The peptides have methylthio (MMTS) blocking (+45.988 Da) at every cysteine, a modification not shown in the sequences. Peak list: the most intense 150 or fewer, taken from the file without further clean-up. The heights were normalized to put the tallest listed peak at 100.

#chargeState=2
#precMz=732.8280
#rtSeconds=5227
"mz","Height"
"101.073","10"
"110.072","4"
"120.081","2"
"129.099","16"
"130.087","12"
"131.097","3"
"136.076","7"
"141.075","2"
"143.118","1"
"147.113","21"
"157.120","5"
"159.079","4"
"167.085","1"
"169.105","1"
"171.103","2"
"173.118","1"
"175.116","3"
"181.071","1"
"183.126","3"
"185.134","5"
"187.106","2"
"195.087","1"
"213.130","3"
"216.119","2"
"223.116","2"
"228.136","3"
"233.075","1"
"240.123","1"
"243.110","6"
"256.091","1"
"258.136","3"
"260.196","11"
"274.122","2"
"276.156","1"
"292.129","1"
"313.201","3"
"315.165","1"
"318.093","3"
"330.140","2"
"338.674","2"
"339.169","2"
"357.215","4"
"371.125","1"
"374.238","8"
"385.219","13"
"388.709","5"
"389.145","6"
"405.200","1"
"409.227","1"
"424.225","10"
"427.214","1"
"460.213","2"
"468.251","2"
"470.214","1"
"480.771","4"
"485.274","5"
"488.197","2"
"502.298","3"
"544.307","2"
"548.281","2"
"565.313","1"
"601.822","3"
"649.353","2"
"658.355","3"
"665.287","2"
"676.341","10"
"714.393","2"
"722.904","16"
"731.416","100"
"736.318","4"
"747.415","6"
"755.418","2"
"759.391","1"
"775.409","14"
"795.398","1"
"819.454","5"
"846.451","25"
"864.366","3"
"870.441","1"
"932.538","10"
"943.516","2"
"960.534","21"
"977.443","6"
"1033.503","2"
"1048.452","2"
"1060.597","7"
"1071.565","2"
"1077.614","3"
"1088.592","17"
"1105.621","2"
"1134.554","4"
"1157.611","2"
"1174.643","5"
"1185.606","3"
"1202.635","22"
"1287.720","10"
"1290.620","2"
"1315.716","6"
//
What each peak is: 147.113: y1 +K | 276.156: y2 +E | 405.200: y3 +E | 665.287: y5 +ME | 736.318: y6 +A | 864.366: y7 +Q | 977.443: y8 +L | 159.079: b2 +AS | 488.197: b5 +DDV | 130.087: y1-NH3 | 256.091: b3-H2O | 371.125: b4-H2O
Matches:
#1 ASDDVLQAMEEEK (fairly high, 90%)
Modified residues: none
Formula: C59H97N15O26S
Theoretical neutral mass: 1463.6450 Da
Cleavages seen: 8 of 12
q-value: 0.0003
Taxon: Gallus gallus
Neutral mass: 1463.641 Da

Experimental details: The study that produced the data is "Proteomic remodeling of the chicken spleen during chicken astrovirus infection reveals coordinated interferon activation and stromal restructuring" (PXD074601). This one is from Gallus gallus. Experimental condition: strain: specific-pathogen-free White Leghorn; material: spleen; time: 4 days post-infection. The proteins had been digested by trypsin. Instrument of acquisition: Q Exactive.